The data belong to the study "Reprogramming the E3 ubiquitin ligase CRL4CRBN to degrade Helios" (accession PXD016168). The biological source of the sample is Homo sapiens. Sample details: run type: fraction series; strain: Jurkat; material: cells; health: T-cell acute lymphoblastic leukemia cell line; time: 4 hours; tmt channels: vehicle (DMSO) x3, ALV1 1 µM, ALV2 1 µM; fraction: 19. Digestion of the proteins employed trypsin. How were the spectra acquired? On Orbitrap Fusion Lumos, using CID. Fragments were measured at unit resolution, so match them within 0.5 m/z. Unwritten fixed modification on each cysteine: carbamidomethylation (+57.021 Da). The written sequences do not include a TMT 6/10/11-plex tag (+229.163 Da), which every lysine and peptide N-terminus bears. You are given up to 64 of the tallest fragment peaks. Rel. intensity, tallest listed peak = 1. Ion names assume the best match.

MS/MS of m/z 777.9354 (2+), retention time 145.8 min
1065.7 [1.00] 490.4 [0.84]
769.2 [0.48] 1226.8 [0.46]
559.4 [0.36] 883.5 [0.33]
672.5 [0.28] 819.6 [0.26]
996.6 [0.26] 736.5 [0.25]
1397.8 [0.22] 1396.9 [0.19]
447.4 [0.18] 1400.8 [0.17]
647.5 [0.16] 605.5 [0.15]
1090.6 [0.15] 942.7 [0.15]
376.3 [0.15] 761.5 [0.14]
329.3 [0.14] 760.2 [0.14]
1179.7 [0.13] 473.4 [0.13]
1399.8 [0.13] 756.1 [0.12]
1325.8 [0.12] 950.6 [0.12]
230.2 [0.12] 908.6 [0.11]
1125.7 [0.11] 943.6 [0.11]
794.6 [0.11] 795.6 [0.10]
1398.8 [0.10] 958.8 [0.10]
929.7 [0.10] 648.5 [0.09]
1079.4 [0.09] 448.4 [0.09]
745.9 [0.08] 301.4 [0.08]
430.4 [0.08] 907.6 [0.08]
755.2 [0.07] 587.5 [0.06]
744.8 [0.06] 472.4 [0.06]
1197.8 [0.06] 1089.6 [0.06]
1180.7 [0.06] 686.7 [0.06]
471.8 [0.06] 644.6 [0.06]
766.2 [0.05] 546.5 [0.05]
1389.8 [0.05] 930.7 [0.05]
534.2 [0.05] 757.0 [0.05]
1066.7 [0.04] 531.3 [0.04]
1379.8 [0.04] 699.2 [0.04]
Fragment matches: 301.4 is a1, 329.3 is b1, 376.3 is y1, 430.4 is b2, 472.4 is y2-18, 473.4 is y2-17, 490.4 is y2, 531.3 is a3, 559.4 is b3, 587.5 is y3-18, 605.5 is y3, 644.6 is a4, 672.5 is b4, 736.5 is y4, 769.2 is precursor-18^2, 819.6 is b5, 883.5 is y5, 950.6 is b6, 996.6 is y6, 1065.7 is b7, 1066.7 is b7 isotope, 1125.7 is y7, 1179.7 is b8, 1180.7 is b8 isotope, 1226.8 is y8
Interpretation: VTELFMDNK
Confidence in the match: 99%
Other contenders: none
Mass error: +2.1 ppm
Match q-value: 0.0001
Protein's organism: Homo sapiens
Residues whose order the peaks leave open: none